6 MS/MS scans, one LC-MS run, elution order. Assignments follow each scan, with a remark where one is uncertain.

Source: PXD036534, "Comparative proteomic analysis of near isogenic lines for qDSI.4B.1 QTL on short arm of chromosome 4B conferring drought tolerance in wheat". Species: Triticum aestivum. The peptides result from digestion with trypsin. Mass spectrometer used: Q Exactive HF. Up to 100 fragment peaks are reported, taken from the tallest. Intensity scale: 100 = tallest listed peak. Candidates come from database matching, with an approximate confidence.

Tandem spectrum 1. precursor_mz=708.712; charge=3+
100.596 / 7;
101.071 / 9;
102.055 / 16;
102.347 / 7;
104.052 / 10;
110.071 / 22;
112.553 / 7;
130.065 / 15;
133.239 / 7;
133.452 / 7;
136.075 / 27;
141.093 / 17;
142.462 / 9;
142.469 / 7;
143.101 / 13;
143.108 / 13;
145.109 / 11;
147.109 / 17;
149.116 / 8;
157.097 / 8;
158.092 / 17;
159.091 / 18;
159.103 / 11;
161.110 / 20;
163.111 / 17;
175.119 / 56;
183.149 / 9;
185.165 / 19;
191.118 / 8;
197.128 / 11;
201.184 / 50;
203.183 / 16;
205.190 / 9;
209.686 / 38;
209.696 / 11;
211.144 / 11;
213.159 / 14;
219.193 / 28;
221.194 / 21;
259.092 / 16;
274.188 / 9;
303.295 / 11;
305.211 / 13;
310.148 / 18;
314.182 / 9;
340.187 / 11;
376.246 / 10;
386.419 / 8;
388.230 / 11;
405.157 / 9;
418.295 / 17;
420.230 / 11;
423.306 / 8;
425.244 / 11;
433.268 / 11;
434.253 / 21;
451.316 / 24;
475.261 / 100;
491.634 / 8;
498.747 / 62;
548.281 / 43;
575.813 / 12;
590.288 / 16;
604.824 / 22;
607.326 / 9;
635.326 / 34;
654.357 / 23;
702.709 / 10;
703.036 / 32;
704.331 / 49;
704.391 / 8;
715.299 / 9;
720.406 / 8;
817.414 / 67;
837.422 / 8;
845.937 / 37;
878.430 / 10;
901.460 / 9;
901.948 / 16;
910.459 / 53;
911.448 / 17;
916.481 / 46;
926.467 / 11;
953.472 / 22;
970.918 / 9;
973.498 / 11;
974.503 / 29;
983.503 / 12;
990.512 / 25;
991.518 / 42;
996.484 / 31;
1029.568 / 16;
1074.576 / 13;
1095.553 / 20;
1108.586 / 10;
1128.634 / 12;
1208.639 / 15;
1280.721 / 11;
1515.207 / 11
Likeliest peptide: [iTRAQ8plex]-ENSPLEVIVINDSGGVR and a sodium ion in place of a proton (+21.982 Da), position not fixed by the fragments 0.90
Measured neutral mass: 2123.114 Da
Peaks accounted for: 475.26 = y5, 817.41 = y8, 175.12 = y1, 704.33 = y7, 916.48 = y9, 845.94 = y16++, 635.33 = b3, 703.04 = precursor-NH3+++, 996.48 = b6, 434.25 = b1, 1095.55 = b7, 158.09 = y1-NH3, 590.29 = y6, 1029.57 = y10, 102.06 = imm. E, 1208.64 = b8, 305.21 = whole tag, 1128.63 = y11, 388.23 = y4, 702.71 = precursor-H2O+++, 274.19 = y2, 314.18 = y3-NH3, 837.42 = y16-NH3++

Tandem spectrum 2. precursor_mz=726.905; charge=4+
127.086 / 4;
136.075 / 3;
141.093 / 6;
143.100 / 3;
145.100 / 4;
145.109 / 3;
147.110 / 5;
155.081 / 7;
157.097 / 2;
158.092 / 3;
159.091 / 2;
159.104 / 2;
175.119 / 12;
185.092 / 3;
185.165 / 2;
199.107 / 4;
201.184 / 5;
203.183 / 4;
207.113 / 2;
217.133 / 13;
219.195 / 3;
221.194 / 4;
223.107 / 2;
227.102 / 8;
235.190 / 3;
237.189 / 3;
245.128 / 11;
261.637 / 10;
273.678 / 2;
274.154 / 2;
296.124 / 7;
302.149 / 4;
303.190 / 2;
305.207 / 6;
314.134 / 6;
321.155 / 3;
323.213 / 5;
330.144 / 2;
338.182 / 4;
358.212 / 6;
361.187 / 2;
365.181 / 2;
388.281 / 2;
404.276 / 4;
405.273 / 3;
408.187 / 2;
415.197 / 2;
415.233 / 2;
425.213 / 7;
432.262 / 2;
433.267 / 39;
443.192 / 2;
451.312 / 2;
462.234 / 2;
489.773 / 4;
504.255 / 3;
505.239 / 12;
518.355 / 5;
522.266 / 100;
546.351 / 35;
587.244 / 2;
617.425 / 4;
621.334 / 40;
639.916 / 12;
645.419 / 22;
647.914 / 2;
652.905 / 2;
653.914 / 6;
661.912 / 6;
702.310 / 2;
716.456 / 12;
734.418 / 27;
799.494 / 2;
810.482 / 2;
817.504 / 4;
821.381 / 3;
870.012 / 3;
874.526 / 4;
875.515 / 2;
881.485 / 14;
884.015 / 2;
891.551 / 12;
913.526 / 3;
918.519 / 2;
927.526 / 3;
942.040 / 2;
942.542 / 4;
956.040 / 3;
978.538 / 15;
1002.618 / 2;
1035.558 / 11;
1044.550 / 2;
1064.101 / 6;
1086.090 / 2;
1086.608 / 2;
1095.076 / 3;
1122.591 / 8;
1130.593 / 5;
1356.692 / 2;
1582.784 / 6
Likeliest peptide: [iTRAQ8plex]-QLVATGK[iTRAQ8plex]P[Oxidation]ESFSGPFLVPSYR 0.70 or anything else 0.30
Measured neutral mass: 2903.591 Da
Peaks accounted for: 522.27 = y4, 621.33 = y5, 433.27 = b1, 546.35 = b2, 734.42 = y6, 645.42 = b3, 978.54 = y8, 881.49 = y7, 217.13 = int. PF-CO, 175.12 = y1, 505.24 = y4-NH3, 716.46 = b4, 1035.56 = y9, 245.13 = int. PF, 261.64 = y4++, 1122.59 = y10, 425.21 = y3, 155.08 = int. GP, 358.21 = int. PFL, 653.91 = b7++, 518.36 = a2, 1130.59 = y18++, 817.50 = b5, 489.77 = y8++, 874.53 = b6, 338.18 = y2, 617.43 = a3, 302.15 = int. GPF, 127.09 = int. GP-CO, 136.08 = imm. Y, 321.16 = y2-NH3, 405.27 = a1, 185.09 = int. PS, 1095.08 = y17++, 158.09 = y1-NH3, 504.26 = y4-H2O, 1356.69 = y12, 1044.55 = y16++, 415.23 = int. GPFL, 799.49 = b5-H2O, 157.10 = int. PS-CO, 408.19 = y3-NH3, 1086.09 = b15++

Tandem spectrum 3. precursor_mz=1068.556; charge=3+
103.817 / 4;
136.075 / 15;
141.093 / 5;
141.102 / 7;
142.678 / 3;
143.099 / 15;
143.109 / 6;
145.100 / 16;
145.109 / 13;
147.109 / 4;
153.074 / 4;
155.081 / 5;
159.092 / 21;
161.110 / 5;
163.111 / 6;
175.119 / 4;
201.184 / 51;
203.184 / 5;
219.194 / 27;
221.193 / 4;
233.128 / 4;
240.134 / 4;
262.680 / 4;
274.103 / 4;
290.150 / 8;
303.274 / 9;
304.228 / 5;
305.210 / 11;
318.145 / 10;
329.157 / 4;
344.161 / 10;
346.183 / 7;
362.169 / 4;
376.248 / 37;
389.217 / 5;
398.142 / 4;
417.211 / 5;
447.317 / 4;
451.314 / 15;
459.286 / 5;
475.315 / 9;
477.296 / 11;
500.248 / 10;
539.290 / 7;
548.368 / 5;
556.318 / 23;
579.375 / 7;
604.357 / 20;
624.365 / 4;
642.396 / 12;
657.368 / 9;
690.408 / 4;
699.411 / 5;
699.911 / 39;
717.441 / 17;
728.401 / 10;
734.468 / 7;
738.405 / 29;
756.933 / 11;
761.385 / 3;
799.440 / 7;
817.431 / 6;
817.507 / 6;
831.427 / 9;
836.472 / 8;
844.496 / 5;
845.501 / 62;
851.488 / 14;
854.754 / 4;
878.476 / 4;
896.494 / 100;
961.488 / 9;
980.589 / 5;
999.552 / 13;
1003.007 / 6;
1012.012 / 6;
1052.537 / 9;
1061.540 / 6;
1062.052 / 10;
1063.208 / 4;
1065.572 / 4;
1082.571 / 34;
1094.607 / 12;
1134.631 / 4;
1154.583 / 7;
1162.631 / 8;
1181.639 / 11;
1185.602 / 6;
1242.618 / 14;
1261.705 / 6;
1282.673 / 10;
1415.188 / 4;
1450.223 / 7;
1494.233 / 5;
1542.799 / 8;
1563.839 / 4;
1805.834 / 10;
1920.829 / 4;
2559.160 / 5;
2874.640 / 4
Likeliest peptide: [iTRAQ8plex]-AVELQPGYVTAWNNLGDAYEQQK[iTRAQ8plex] picked at isotope +1 0.85 or [iTRAQ8plex]-AVELQPGYVTAWN[Deamidated]NLGDAYEQQK[iTRAQ8plex] 0.05 or [iTRAQ8plex]-AVELQPGYVTAWNN[Deamidated]LGDAYEQQK[iTRAQ8plex] 0.05
The 1 Da shift has two readings: isotope or deamidation.
Molecular formula: C130[13C]14H220N36[15N]2O44 | Calculated monoisotopic mass: 3201.6556 Da | Cleavages seen: 12 of 22 | Measured neutral mass: 3202.646 Da (M+1 peak)
Peaks accounted for (top candidate): 845.50 = b5, 376.25 = b1, 159.09 = imm. W, 604.36 = b3, 717.44 = b4, 136.08 = imm. Y, 451.31 = y1, 1242.62 = y8, 305.21 = whole tag, 318.15 = int. PGY, 475.32 = b2, 1162.63 = b8, 836.47 = y4, 579.38 = y2, 1012.01 = y15-H2O++, 1261.71 = b9, 817.51 = a5, 1185.60 = y7, 417.21 = int. PGYV, 690.41 = y3-NH3, 447.32 = a2

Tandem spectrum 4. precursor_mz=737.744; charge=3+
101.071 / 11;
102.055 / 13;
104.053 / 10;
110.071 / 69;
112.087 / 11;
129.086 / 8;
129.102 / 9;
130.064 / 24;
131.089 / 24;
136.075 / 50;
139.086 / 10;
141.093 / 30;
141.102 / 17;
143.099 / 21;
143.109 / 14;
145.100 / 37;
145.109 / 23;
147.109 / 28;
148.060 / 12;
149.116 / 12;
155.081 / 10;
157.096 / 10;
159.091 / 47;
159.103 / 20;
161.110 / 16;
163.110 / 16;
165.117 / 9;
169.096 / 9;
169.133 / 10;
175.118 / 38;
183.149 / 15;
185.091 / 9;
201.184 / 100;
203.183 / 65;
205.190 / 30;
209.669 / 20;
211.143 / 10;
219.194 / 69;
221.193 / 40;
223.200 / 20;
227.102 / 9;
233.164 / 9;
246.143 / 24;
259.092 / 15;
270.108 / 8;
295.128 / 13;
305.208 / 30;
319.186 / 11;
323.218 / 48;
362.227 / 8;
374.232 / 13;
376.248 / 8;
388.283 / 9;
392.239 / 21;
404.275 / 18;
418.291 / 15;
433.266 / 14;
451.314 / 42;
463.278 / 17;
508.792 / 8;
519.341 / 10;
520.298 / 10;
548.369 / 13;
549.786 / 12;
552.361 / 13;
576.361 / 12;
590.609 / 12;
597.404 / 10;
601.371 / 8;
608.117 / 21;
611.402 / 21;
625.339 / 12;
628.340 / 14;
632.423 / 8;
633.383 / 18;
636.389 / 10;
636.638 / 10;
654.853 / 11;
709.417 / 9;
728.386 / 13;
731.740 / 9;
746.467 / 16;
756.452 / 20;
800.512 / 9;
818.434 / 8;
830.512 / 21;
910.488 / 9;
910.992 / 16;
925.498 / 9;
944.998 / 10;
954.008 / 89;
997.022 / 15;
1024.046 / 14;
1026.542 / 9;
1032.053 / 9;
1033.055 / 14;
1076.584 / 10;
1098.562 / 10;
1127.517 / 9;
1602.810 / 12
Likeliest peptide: unknown
Measured neutral mass: 2210.210 Da

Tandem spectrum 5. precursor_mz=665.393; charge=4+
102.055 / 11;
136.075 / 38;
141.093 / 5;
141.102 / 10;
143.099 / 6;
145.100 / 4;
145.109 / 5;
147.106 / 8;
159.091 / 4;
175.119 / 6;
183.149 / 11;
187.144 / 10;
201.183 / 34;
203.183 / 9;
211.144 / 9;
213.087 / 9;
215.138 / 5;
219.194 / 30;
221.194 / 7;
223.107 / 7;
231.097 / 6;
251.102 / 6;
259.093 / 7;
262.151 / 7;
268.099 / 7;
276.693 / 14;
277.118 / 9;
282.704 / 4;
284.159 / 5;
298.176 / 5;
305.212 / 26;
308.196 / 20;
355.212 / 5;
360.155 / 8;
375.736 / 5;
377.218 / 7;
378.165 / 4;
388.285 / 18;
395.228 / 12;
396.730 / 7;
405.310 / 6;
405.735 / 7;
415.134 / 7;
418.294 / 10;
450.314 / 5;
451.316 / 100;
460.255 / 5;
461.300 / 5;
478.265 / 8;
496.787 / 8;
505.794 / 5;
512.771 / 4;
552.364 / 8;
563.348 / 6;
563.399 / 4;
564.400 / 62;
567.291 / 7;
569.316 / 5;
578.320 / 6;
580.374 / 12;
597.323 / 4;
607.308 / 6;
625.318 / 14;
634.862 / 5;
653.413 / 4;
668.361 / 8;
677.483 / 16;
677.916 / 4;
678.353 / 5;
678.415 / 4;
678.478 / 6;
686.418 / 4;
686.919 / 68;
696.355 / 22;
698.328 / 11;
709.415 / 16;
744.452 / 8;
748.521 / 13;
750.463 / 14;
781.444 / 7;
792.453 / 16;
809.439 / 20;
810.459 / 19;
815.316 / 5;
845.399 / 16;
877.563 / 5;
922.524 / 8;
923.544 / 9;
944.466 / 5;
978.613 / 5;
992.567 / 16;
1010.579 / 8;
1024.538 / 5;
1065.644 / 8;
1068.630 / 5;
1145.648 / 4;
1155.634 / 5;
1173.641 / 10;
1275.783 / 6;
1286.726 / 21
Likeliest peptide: K[iTRAQ8plex]FETLSYLPPLSTEALLK[iTRAQ8plex] 0.95
Molecular formula: C111[13C]14H204N26[15N]2O34 | Calculated monoisotopic mass: 2657.5505 Da | Cleavages seen: 15 of 17 | Measured neutral mass: 2657.543 Da
Peaks accounted for: 451.32 = y1, 686.92 = y10++, 564.40 = y2, 136.08 = imm. Y, 305.21 = whole tag, 1286.73 = b8, 308.20 = int. LPP, 810.46 = b4, 677.48 = y3, 992.57 = b6-H2O, 792.45 = b4-H2O, 709.42 = b3, 625.32 = int. PPLSTE, 748.52 = y4, 395.23 = int. PPLS, 580.37 = b2, 102.06 = imm. E, 183.15 = int. LP-CO, 1173.64 = b7, 187.14 = int. TL-CO, 923.54 = b5, 211.14 = int. LP, 213.09 = int. ET-H2O, 277.12 = int. FE, 360.16 = int. FET-H2O, 1010.58 = b6, 496.79 = b6-H2O++, 1065.64 = y7, 223.11 = int. SY-CO, 396.73 = b4-H2O++, 405.74 = b4++, 578.32 = b7-H2O++, 251.10 = int. SY, 1275.78 = y9, 563.35 = b2-NH3, 231.10 = int. ET, 405.31 = a1, 1155.63 = b7-H2O, 877.56 = y5, 298.18 = int. PLS, 355.21 = b3++, 215.14 = int. TL, 505.79 = b6++, 978.61 = y6, 634.86 = b8-H2O++, 378.17 = int. FET, 282.70 = y2++, 678.42 = y10-H2O++ 13C, 1145.65 = a7, 677.92 = y10-H2O++

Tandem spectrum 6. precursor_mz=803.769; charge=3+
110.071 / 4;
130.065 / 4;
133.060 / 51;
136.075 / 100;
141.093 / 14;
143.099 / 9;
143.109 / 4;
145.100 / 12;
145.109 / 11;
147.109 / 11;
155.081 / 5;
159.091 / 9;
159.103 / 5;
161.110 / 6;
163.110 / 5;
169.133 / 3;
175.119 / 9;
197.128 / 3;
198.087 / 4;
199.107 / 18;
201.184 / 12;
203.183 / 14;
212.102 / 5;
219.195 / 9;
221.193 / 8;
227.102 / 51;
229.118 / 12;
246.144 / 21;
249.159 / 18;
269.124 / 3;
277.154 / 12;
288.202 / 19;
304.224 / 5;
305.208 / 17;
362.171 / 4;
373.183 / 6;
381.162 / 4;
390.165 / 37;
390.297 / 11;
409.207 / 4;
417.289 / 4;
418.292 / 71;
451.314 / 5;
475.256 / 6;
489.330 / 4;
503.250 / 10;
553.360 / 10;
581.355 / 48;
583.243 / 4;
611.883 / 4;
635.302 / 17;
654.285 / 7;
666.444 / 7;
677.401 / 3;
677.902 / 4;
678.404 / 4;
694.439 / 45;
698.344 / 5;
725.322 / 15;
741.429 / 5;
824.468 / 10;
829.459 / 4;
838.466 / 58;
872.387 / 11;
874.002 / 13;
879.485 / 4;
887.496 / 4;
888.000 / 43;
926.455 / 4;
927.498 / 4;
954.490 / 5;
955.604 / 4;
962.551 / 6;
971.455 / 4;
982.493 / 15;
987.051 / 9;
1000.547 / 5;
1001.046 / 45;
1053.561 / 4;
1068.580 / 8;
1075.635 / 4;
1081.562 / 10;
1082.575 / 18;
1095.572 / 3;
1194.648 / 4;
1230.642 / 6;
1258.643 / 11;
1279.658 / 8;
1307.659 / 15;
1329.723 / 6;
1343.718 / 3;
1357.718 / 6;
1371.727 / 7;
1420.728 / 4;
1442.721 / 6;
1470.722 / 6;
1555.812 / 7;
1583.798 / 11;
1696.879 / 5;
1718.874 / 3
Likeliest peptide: [iTRAQ8plex]-IYLPNGLLDRSEVPEYLN 0.99
Molecular formula: C103[13C]7H173N26[15N]O33 | Calculated monoisotopic mass: 2408.2894 Da | Cleavages seen: 10 of 17 | Measured neutral mass: 2408.285 Da
Peaks accounted for: 136.08 = imm. Y, 418.29 = b1, 838.47 = b12++, 133.06 = y1, 227.10 = int. PE, 581.36 = b2, 1001.05 = b15++, 694.44 = b3, 888.00 = b13++, 390.17 = int. PEY, 246.14 = y2, 249.16 = int. YL-CO, 199.11 = int. PE-CO, 1082.58 = b16++, 635.30 = y5, 277.15 = int. YL, 229.12 = y2-NH3, 390.30 = a1, 553.36 = a2, 503.25 = int. PEYL, 666.44 = a3, 373.18 = int. RSE, 962.55 = b6, 212.10 = int. PN, 409.21 = y3, 879.49 = b13-NH3++, 1075.64 = b7, 829.46 = b12-H2O++, 169.13 = int. VP-CO, 269.12 = int. PNG, 197.13 = int. VP